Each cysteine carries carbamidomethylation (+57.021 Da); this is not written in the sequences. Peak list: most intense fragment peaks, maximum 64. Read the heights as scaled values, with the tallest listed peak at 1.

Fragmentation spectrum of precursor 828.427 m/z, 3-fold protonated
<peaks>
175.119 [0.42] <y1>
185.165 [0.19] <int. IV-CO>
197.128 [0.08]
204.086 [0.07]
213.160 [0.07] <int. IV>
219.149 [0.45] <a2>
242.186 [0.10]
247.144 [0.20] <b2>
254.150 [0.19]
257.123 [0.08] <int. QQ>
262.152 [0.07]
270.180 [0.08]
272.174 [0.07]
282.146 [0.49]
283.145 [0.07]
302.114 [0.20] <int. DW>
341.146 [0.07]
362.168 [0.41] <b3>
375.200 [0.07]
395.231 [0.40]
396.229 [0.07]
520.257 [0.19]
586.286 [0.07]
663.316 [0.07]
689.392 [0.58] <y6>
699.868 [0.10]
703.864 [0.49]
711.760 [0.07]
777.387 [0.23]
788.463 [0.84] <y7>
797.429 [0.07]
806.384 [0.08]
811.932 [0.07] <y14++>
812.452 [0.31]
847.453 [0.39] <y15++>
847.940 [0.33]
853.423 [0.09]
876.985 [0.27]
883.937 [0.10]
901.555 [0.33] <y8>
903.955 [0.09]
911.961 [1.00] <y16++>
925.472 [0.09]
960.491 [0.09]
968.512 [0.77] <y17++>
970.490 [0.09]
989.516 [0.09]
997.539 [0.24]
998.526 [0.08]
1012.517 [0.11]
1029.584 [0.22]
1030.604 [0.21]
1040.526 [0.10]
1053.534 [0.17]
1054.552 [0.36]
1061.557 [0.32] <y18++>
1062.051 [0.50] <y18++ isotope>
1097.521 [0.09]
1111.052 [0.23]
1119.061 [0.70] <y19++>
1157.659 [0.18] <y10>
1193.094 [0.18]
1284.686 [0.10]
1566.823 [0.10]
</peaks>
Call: VFDWIEANLSEQQIVSNTLVR, carrying a sodium ion in place of a proton (+21.982 Da) at an undetermined site, 0.90
Source protein: Eukaryotic translation initiation factor 4 gamma 1 (EIF4G1, Q04637); Location: 1460-1480; Organism: Homo sapiens; Precursor neutral mass: 2482.259 Da

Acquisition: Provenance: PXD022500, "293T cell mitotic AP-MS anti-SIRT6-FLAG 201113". Taxonomy: Homo sapiens. Experimental condition: strain: HEK293T; material: cells; treatment: paclitaxel (mitotic arrest); time: mitosis; medium: DMEM with 10% fetal bovine serum; extract: anti-FLAG immunoprecipitation, in-gel digest. The digesting enzyme was trypsin. The measurements used Q Exactive HF as the mass spectrometer and HCD for fragmentation.